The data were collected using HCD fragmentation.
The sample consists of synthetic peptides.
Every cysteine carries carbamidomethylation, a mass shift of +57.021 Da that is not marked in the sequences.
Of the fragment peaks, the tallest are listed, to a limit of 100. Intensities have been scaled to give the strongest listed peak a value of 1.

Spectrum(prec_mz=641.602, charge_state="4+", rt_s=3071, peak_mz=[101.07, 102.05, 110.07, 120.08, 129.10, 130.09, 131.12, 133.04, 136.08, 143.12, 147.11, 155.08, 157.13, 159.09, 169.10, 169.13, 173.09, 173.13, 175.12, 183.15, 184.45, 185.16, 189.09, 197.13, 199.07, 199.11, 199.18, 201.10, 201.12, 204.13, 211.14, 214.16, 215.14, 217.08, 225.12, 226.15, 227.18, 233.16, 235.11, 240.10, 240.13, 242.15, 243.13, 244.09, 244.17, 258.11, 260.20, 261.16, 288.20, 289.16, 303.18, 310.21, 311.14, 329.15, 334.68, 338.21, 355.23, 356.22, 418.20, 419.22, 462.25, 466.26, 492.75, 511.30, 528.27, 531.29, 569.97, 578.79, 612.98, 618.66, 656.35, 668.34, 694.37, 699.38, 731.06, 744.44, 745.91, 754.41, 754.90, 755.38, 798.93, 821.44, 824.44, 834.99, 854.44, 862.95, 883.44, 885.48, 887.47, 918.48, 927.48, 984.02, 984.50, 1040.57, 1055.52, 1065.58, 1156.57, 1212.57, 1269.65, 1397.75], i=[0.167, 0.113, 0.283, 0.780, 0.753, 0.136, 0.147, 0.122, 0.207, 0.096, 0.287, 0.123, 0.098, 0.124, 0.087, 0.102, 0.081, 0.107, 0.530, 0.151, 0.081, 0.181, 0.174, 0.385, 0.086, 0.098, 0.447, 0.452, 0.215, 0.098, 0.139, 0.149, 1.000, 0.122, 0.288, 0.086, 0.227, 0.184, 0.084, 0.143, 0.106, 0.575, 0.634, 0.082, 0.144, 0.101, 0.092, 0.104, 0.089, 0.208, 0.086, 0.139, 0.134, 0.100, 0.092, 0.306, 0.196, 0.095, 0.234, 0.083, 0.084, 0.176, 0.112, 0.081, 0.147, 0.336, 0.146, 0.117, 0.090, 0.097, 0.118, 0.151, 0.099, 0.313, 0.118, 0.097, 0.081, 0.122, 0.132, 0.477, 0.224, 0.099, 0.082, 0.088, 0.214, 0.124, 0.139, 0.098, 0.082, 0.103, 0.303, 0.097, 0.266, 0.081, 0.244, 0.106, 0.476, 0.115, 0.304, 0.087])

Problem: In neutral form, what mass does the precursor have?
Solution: Computed: 2562.379 Da. Method: (m/z − 1.00728) × 4.

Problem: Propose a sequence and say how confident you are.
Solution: ELLQLIEQAQKLTATQSHLENR
Estimated probability: 99%

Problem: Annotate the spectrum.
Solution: {"a2+": 215.14, "b2+": 243.13, "int LQ": 242.15, "y1+": 175.12, "y6+": 755.38, "y10+": 1156.57, "int LL-CO": 199.18, "y4+": 531.29, "y12++": 699.38, "b3-H2O+": 338.21, "y11+": 1269.65, "y16++": 927.48, "b2-H2O+": 225.12, "imm(H)": 110.07, "y8+": 984.50, "y9+": 1055.52, "y3+": 418.20, "int LL": 227.18, "y14++": 798.93, "y15-NH3++": 854.44, "y2+": 289.16, "int LLQ": 355.23, "b4-H2O+": 466.26, "imm(Q)": 101.07, "y5+": 668.34, "int LQ-CO": 214.16, "y9++": 528.27, "int EQ-H2O": 240.10, "y7+": 883.44, "int EQA-H2O": 311.14, "y13-NH3++": 754.90, "y15++": 862.95, "int TA-H2O": 155.08, "y13-H2O++": 754.41, "y17+++": 656.35, "y10++": 578.79, "a1+": 102.05, "y8++": 492.75, "y16-H2O++": 918.48, "int EQ": 258.11, "int EQA": 329.15, "y17++": 984.02, "y16+++": 618.66, "b3+": 356.22, "y5++": 334.68, "y12+": 1397.75, "int EN": 244.09, "int TA": 173.09, "y18++": 1040.57}

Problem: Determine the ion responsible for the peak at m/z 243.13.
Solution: For m/z 243.13, the assignment is b2+: the first 2 residues (EL), charge 1+.

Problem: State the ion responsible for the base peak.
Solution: The annotation at m/z 215.14 is a2+, which stands for the first 2 residues (EL), charge 1+, minus CO.